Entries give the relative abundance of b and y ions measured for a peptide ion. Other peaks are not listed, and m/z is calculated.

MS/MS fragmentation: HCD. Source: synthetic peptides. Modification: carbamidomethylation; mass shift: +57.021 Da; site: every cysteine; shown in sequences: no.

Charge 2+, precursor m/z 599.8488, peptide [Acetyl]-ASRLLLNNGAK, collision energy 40
147.113|919 [y1]
201.087|30 [b2]
218.150|380 [y2]
252.132|10 [y5^2+]
275.171|490 [y3]
292.182|40 [b5^2+]
348.724|40 [b6^2+]
357.188|480 [b3]
389.214|200 [y4]
405.745|20 [b7^2+]
462.767|110 [b8^2+]
470.272|360 [b4]
491.277|210 [b9^2+]
503.257|160 [y5]
543.325|30 [y10^2+]
583.356|999 [b5]
616.341|150 [y6]
696.440|819 [b6]
729.425|110 [y7]
810.483|899 [b7]
842.509|60 [y8]
924.526|200 [b8]
981.548|410 [b9]
1052.585|150 [b10]
1085.643|10 [y10]

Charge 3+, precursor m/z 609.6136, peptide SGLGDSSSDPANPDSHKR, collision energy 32
145.061|90 [b2]
175.119|150 [y1]
258.145|140 [b3]
264.156|30 [y4^2+]
303.214|50 [y2]
315.166|70 [b4]
370.196|190 [y6^2+]
427.217|120 [y7^2+]
430.193|80 [b5]
440.273|50 [y3]
462.736|30 [y8^2+]
511.262|999 [y9^2+]
527.305|230 [y4]
568.776|70 [y10^2+]
612.292|100 [y11^2+]
642.332|50 [y5]
655.808|190 [y12^2+]
699.324|360 [y13^2+]
739.385|849 [y6]
756.837|180 [y14^2+]
785.348|769 [y15^2+]
806.316|80 [b9]
841.890|40 [y16^2+]
853.427|240 [y7]
870.401|20 [y17^2+]
924.465|80 [y8]
974.406|20 [b11]
1021.517|529 [y9]
1136.544|60 [y10]
1223.576|40 [y11]

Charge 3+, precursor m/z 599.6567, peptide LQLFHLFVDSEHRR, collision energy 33
175.119|210 [y1]
234.643|80 [y3^2+]
242.150|519 [b2]
342.680|300 [y5^2+]
355.234|110 [b3]
449.728|20 [y7^2+]
468.279|50 [y3]
502.302|20 [b4]
523.262|140 [y8^2+]
579.804|310 [y9^2+]
639.361|40 [b5]
648.334|490 [y10^2+]
684.354|120 [y5]
721.868|619 [y11^2+]
752.445|20 [b6]
778.410|999 [y12^2+]
799.381|20 [y6]
842.439|180 [y13^2+]
898.449|10 [y7]
899.514|20 [b7]
1045.517|30 [y8]
1113.609|20 [b9]